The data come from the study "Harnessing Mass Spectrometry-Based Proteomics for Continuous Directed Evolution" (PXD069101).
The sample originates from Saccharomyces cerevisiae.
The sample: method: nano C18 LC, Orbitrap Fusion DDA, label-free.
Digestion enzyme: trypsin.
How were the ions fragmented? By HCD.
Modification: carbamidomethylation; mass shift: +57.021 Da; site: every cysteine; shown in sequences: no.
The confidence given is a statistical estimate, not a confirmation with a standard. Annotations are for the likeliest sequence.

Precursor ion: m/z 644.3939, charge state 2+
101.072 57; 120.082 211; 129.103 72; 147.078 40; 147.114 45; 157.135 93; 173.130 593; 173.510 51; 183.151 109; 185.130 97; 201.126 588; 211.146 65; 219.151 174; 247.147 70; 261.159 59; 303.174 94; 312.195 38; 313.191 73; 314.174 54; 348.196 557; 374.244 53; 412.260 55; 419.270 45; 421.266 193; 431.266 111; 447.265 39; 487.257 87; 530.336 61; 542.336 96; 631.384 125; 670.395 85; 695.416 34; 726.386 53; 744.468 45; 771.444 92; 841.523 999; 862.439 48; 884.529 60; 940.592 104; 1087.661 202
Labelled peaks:
m/z 147.11: y1+
m/z 374.24: y4+
m/z 431.27: y5+
m/z 530.34: y6+
m/z 631.38: y7+
m/z 744.47: y8+
m/z 841.52: y9+
m/z 421.27: y9++
m/z 940.59: y10+
m/z 1087.66: y11+
m/z 201.13: b2+
m/z 348.20: b3+
m/z 447.27: b4+
m/z 129.10: y1-H2O+
m/z 412.26: y9-H2O++
m/z 173.13: a2+
m/z 419.27: a4+
m/z 183.15: internal PL-CO
m/z 211.15: internal PL
m/z 219.15: internal VF-CO
m/z 247.15: internal VF
m/z 312.20: internal PLT
m/z 120.08: imm F
Best hit: TVFVPLTVGGGIK
Confidence: 0.99
Modified residues: none
Mass error: +10.4 ppm
Intensity explained: 80%
Backbone bonds with an ion: 9 of 12
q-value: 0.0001
Protein match: Imidazole glycerol phosphate synthase hisHF (HIS7, P33734)
Neutral mass: 1286.773 Da